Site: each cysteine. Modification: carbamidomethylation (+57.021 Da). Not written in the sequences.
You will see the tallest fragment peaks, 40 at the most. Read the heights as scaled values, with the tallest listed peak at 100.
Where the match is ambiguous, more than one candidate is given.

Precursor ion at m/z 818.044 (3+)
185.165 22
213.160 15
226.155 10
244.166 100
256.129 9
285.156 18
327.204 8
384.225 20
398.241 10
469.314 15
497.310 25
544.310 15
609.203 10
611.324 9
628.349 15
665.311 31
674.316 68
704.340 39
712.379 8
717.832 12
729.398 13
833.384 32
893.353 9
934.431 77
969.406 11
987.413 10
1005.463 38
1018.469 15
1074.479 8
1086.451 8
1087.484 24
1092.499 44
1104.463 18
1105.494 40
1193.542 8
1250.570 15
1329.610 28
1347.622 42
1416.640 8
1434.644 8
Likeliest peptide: IVNGIMTCESPGTSATECGSGVPK, firm
Mods: only the fixed ones; Cleavages seen: 17 of 23; Protein match: Bacterial extracellular solute-binding protein (FEAC_09250, A0A0D8FVB3); Protein positions: 421-444
Marked peaks: a2 = 185.17, b2 = 213.16, y2-H2O = 226.16, y2 = 244.17, int PGT = 256.13, int NGI = 285.16, b3 = 327.20, b4 = 384.23, a5 = 469.31, b5 = 497.31, y6 = 544.31, b6-NH3 = 611.32, b6 = 628.35, y14-H2O++ = 665.31, y14++ = 674.32, y7 = 704.34, y15++ = 717.83, b7 = 729.40, y8 = 833.38, y9 = 934.43, y19-H2O++ = 969.41, y10 = 1005.46, b9 = 1018.47, b10-H2O = 1087.48, y11 = 1092.50, b10 = 1105.49, y12 = 1193.54, y13 = 1250.57, y14-H2O = 1329.61, y14 = 1347.62, y15-H2O = 1416.64, y15 = 1434.64

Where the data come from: Material from Ferrimicrobium acidiphilum DSM 19497 was analysed. The sample: strain: DSM 19497; material: cells. The sample was digested using trypsin. Acquired on Orbitrap Fusion with HCD.